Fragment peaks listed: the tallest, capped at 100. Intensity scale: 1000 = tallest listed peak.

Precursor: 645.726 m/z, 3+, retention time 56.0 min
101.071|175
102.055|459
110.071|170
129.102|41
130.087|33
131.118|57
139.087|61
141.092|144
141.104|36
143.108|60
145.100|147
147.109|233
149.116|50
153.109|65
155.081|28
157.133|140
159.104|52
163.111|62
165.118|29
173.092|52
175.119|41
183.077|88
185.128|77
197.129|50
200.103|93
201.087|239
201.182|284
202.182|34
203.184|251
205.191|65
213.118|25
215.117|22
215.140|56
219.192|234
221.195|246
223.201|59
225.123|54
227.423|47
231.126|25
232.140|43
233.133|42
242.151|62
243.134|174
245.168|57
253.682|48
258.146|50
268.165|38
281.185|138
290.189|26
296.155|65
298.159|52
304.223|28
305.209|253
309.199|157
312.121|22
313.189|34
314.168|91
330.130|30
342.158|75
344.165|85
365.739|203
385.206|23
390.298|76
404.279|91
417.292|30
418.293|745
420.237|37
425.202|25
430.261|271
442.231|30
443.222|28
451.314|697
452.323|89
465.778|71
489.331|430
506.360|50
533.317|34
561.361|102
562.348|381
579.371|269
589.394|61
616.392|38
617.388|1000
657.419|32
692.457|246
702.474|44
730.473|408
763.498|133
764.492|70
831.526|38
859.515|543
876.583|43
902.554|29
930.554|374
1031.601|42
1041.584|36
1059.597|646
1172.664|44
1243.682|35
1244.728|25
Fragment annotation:
451.314	y1+
579.371	y2+
290.189	y2++
692.457	y3+
763.498	y4+
876.583	y5+
418.293	b1+
489.331	b2+
617.388	b3+
730.473	b4+
859.515	b5+
930.554	b6+
1059.597	b7+
1172.664	b8+
561.361	y2-H2O+
562.348	y2-NH3+
1041.584	b7-H2O+
390.298	a1+
589.394	a3+
702.474	a4+
902.554	a6+
1031.601	a7+
157.133	int LA-CO
173.092	int EA-CO
183.077	int EA-H2O
185.128	int LA
200.103	int AQ
201.087	int EA
215.140	int LE-CO
225.123	int LE-H2O
243.134	int LE
314.168	int LEA
330.130	int EAE
385.206	int AELA
101.071	immonium Q
102.055	immonium E
305.209	whole tag
Putative peptide: [iTRAQ8plex]-IAQLEAELALQK[iTRAQ8plex] 99%
PTMs: an iTRAQ 8-plex tag on the N-terminus and an iTRAQ 8-plex tag on K12 | Share of listed intensity explained: 63% | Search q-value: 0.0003

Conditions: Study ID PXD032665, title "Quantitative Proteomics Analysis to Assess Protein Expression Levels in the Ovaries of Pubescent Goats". Source organism: Capra hircus. Conditions of this sample: strain: Anhui white goat; material: ovary; itraq mix: prepubertal and pubertal ovaries. Peptides were produced with trypsin as the protease. Spectra from Q Exactive HF.